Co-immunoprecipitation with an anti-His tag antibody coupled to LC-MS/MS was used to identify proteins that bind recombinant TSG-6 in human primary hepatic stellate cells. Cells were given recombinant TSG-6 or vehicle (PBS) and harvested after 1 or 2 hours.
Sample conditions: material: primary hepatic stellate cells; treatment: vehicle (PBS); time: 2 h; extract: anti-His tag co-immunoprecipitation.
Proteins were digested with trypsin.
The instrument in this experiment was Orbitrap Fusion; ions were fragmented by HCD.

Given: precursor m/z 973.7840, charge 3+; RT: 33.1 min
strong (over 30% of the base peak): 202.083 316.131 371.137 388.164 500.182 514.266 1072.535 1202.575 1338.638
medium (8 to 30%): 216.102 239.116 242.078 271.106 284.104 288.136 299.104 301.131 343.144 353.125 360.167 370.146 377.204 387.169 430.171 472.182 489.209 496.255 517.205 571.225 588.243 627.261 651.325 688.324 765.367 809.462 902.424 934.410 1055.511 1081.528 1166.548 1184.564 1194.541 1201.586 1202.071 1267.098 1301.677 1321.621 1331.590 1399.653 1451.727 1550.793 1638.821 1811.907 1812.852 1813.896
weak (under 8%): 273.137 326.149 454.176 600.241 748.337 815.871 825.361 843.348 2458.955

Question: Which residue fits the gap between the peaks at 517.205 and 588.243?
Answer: The residue matching the gap of 71.038 is alanine (A), residue mass 71.037.

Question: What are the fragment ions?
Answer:
- y3, 377.204
- y4, 514.266
- y5, 651.325
- y6, 765.367
- y7, 902.424
- y9, 1072.535
- y10, 1201.586
- y11, 1338.638
- y12, 1451.727
- y13, 1550.793
- y20^2, 1166.548
- y21^2, 1202.071
- b2, 202.083
- b3, 388.164
- b4, 517.205
- b5, 588.243
- y4-H2O, 496.255
- y6-NH3, 748.337
- y9-NH3, 1055.511
- y10-NH3, 1184.564
- y11-NH3, 1321.621
- b3-NH3, 371.137
- b4-NH3, 500.182
- b5-NH3, 571.225
- b6-H2O, 627.261
- b21-H2O^2, 1194.541
- a3, 360.167
- a4, 489.209
- HT internal, 239.116
- NW-CO internal, 273.137
- WE-CO internal, 288.136
- NW internal, 301.131
- WE internal, 316.131
- WEA internal, 387.169
- NWE internal, 430.171

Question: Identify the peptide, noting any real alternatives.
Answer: SNWEAGNTFTC[+71.0371]SVLHEGLHNHHTEK [high]

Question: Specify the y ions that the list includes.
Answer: y3, y4, y5, y6, y7, y9, y10, y11, y12, y13, y20 and y21.

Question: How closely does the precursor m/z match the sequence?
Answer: The calculated m/z equals 973.7791; accordingly, the error equals +5.0 ppm.

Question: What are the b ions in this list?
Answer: b2, b3, b4 and b5.

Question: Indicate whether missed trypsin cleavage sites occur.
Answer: None.